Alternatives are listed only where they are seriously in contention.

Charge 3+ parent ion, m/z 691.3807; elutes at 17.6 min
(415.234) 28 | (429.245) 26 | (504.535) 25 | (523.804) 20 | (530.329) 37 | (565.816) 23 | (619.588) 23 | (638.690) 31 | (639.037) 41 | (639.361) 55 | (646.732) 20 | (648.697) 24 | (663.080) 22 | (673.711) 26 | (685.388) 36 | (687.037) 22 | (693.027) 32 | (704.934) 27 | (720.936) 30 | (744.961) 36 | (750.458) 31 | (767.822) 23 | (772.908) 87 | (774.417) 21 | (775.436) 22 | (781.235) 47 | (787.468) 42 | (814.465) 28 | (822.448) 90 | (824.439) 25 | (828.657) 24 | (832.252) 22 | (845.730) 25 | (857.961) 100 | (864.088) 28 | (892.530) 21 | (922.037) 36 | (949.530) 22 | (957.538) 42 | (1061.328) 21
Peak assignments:
772.908 y13^2
822.448 y14^2
857.961 y15^2
957.538 y17^2
638.690 y17^3
429.245 b5
685.388 precursor-18^3
Candidate peptides: {"SAAKAVAGMYKQRLPPRPM": "60%"}
Measured neutral mass: 2071.120 Da

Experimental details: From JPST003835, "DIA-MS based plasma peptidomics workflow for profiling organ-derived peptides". Sample: Mus musculus. Peptides analyzed as is, no protease digest. The instrument in this experiment was timsTOF HT.